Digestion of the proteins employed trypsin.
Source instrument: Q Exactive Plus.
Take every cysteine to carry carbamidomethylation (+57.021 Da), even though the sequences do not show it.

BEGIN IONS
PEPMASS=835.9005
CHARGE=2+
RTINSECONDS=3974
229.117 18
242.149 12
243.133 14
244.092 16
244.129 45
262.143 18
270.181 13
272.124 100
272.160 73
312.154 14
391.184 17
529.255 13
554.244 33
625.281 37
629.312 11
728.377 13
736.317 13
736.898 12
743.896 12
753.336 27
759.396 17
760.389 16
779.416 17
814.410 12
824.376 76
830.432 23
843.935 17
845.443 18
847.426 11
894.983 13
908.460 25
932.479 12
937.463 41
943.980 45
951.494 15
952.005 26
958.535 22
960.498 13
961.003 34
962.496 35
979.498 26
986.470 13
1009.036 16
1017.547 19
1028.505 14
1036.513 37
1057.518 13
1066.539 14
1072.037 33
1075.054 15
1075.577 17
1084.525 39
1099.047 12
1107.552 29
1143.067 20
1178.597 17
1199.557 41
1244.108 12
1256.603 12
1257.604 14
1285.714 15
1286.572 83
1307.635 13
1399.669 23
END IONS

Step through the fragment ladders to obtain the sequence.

Precursor record: m/z 835.9005 | charge 2+ | neutral mass 1669.786 Da.

The y series goes from the C-terminus, and its starting value is water plus a proton (19.018):
y2 262.143: +243.125 = a gap that could be D + K, or R + S
y3 391.184: +129.041 = E
y4 554.244: +163.060 = Y
y5 625.281: +71.037 = A
y6 753.336: +128.055 = Q
y7 824.376: +71.040 = A
y8 937.463: +113.087 = L/I
y9 1084.525: +147.062 = F
y10 1199.557: +115.032 = D
y11 1286.572: +87.015 = S
y12 1399.669: +113.097 = L/I
How far from the last y ion to MH+? 271.12 = a gap that could be D + R

The b ladder begins at 1.007 (a proton) and is read from the N-terminus:
b? 272.124: +271.117 = a gap that could be D + R
b? 847.426: +575.302 = an unassigned stretch

From these steps alone: (271.117 Da)LSDFLAQAYE(243.125 Da). L stands for leucine or isoleucine, which have the same mass.

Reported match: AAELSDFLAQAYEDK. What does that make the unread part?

AAE accounts for the 271.117 gap (calc. 271.117).
DK accounts for the 243.125 gap (calc. 243.122).
Total: 1669.784 Da calculated, 1669.786 Da from the precursor.

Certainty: 99%
Assignments:
int EL	243.133
a3	244.129
y2	262.143
b3	272.124
y3	391.184
y4	554.244
y5	625.281
y6-NH3	736.317
y6	753.336
y7	824.376
b8	847.426
y8	937.463
b10-H2O	1028.505
y9	1084.525
y10	1199.557
y11	1286.572
y12	1399.669